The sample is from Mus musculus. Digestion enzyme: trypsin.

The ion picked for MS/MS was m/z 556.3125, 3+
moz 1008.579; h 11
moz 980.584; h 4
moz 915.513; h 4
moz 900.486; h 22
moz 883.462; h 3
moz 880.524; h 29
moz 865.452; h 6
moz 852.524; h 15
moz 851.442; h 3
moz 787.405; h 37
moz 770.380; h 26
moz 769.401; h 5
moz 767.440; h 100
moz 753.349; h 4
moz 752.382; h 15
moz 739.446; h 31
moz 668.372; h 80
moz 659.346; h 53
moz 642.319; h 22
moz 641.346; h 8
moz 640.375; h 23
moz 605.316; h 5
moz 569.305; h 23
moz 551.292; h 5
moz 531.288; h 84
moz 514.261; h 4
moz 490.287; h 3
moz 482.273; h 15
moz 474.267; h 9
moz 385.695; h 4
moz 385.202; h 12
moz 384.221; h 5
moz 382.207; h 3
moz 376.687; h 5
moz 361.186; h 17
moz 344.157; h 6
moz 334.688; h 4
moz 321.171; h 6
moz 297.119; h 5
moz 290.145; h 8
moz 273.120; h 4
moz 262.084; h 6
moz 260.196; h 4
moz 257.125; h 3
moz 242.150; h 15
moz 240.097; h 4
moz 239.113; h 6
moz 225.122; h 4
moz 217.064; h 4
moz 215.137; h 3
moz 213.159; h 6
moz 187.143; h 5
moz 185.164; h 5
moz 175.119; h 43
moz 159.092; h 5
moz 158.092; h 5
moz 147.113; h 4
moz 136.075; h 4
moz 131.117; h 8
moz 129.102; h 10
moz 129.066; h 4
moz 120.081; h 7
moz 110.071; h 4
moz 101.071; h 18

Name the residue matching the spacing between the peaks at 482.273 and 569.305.
Gap of 87.032 observed, consistent with residue mass 87.032 for serine (S).

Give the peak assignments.
y1 (175.119), y2 (290.145), y3 (361.186), y4 (474.267), y5 (531.288), y6 (659.346), y7 (787.405), y8 (900.486), b4 (482.273), b5 (569.305), b6 (668.372), b6²⁺ (334.688), b7 (767.440), b7²⁺ (384.221), b8 (880.524), b9 (1008.579), y1-NH3 (158.092), y2-NH3 (273.120), y3-NH3 (344.157), y5-NH3 (514.261), y6-NH3 (642.319), y6-H2O²⁺ (321.171), y7-H2O (769.401), y7-NH3 (770.380), y7-H2O²⁺ (385.202), y7-NH3²⁺ (385.695), y8-NH3 (883.462), b5-H2O (551.292), a6 (640.375), a7 (739.446), a8 (852.524), a9 (980.584), internal-VL-CO (185.164), internal-VL (213.159), internal-LQ (242.150), internal-QQ (257.125), immonium Q (101.071)

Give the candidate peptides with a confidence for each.
* RPLDSVVLQQGLADR [0.99]

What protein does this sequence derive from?
Mitochondrial chaperone BCS1 (Bcs1l, Q9CZP5), residues 186 to 200.

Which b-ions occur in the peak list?
b4, b5, b6, b7, b8 and b9.

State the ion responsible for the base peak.
For m/z 767.440, the assignment is b7: the first 7 residues (RPLDSVV), charge 1+.